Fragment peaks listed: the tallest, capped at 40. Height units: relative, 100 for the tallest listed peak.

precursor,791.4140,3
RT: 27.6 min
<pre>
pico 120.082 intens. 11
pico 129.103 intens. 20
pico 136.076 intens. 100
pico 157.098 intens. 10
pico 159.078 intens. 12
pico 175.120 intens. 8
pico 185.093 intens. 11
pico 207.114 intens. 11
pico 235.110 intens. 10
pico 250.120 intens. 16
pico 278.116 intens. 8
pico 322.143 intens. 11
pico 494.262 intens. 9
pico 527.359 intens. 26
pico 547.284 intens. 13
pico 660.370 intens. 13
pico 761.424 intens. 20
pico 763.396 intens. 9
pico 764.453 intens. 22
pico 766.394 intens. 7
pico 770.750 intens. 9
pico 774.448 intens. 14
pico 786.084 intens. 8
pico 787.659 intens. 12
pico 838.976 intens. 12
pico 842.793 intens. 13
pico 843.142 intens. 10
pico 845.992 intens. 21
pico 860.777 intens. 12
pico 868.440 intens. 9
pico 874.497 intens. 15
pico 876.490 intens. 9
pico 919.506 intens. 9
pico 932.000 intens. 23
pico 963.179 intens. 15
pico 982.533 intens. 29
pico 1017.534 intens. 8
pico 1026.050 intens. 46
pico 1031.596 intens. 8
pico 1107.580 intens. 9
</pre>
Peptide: TGYSTDAETLEELRAAHPLIGK - 90%
Formula: C103H166N28O36
Precursor mass error: +7.7 ppm
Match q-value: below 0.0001
Taxon: Acididesulfobacillus acetoxydans
Measured neutral mass: 2371.220 Da
Residues whose order the peaks leave open: T1-G2, T9-H17, P18-K22
Fragment annotation: [(527.359, "y5"), (774.448, "y14(2+)"), (838.976, "y15(2+)"), (874.497, "y16(2+)"), (932.000, "y17(2+)"), (982.533, "y18(2+)"), (1026.050, "y19(2+)"), (1107.580, "y20(2+)"), (159.078, "b2"), (322.143, "b3"), (129.103, "y1-H2O"), (1017.534, "y19-NH3(2+)"), (136.076, "imm(Y)")]

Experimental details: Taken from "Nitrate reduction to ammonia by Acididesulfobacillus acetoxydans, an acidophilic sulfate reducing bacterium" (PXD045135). The sample under study is from Acididesulfobacillus acetoxydans. Proteolysis was carried out with trypsin. Spectra were acquired by HCD fragmentation; the instrument was Orbitrap Exploris 480.